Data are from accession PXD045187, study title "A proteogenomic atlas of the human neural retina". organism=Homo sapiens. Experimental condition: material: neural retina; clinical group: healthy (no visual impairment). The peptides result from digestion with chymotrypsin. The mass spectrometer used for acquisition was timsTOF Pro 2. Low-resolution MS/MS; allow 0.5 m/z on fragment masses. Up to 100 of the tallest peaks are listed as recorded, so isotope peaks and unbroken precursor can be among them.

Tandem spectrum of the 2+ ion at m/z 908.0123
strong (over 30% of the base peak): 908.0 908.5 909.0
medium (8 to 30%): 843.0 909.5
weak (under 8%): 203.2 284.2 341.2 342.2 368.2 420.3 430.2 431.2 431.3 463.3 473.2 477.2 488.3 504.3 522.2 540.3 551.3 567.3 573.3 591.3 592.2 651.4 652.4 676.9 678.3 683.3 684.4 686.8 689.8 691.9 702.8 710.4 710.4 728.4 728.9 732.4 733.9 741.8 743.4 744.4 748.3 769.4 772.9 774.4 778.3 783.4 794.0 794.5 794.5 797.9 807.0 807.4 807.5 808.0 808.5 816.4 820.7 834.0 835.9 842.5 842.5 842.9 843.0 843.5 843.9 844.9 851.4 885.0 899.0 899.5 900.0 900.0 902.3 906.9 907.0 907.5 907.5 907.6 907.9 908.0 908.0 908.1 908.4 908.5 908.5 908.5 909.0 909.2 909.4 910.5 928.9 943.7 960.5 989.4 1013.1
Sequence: LNLSGNKIKDLSTVEAL, secure, 98%
Mods: none | Error: -2.7 ppm | Bonds covered: 4 of 16 | From protein: Acidic leucine-rich nuclear phosphoprotein 32 family member E (ANP32E, Q9BTT0) | Protein positions: 93-109 | Residues whose order the peaks leave open: L1-L3, S4-D10, L11-T13, V14-E15, A16-L17
Annotation: 203.2: y_2 +AL, 431.2: y_4 +VE, 732.4: y_7 +LST, 341.2: b_3 +LNL, 710.4: b_7-NH3, 899.0: p-H2O++